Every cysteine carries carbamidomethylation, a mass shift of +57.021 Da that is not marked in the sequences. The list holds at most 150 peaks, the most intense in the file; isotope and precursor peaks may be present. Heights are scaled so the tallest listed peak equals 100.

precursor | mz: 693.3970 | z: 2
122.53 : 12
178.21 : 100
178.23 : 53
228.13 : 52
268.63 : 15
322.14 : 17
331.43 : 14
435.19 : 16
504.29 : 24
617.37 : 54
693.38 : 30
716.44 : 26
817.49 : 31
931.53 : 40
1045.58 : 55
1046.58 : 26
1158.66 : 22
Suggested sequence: LNLNNTVLSK(+114.04)R
Certainty: 99%
Other possibilities: none in contention
Modifications: a diglycine remnant of ubiquitin on K10 | Monoisotopic mass: 1384.7787 Da | Cleavages seen: 7 of 10 | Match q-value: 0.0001 | Protein match: Bifunctional glutamate/proline--tRNA ligase (EPRS1, P07814) | Position in protein: 426-436 | Taxon: Homo sapiens
Labelled peaks:
b2	228.13
y3	504.29
y4	617.37
y5	716.44
y6	817.49
y7	931.53
y8	1045.58
y8 iso1	1046.58
y9	1158.66

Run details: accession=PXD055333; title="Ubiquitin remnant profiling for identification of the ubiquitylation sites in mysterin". The material is from Homo sapiens. The sample: strain: HEK293T; material: cells; genotype: mysterin RING finger and RZ finger mutant (H4014N/H4509A) overexpression; extract: K-ε-GG ubiquitin remnant peptide enrichment. The sample was digested using trypsin. Setup: Orbitrap Fusion Lumos, HCD.